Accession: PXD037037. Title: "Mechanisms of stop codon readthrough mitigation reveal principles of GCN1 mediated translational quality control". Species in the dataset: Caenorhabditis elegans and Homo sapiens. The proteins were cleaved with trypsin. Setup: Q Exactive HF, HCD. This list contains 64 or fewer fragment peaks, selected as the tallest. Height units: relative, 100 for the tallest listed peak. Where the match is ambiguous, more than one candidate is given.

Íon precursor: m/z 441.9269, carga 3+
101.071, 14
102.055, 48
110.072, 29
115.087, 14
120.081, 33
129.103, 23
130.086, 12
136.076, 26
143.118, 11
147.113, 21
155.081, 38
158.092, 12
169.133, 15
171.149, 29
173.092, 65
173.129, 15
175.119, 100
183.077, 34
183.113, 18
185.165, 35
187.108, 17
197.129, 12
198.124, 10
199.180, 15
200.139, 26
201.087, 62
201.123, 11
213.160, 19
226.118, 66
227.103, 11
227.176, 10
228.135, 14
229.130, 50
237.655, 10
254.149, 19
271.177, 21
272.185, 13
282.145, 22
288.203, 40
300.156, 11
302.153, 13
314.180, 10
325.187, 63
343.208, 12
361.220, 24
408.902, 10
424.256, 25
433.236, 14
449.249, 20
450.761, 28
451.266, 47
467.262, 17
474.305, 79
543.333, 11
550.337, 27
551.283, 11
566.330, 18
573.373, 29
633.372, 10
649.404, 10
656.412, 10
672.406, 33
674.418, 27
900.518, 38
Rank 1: VPQVPETVLK(+58.01)R - moderate
Observed mass: 1322.759 Da
Ion assignments: y(1) = 175.119; y(2) = 361.220; y(3) = 474.305; y(3)^2 = 237.655; y(4) = 573.373; y(5) = 674.418; y(7) = 900.518; y(7)^2 = 450.761; y(10)^3 = 408.902; b(2) = 197.129; b(3) = 325.187; b(4) = 424.256; y(1)-17 = 158.092; y(2)-18 = 343.208; y(5)-18 = 656.412; b(10)-18^2 = 566.330; a(2) = 169.133; PQVPE internal = 551.283; immonium Q = 101.071; immonium E = 102.055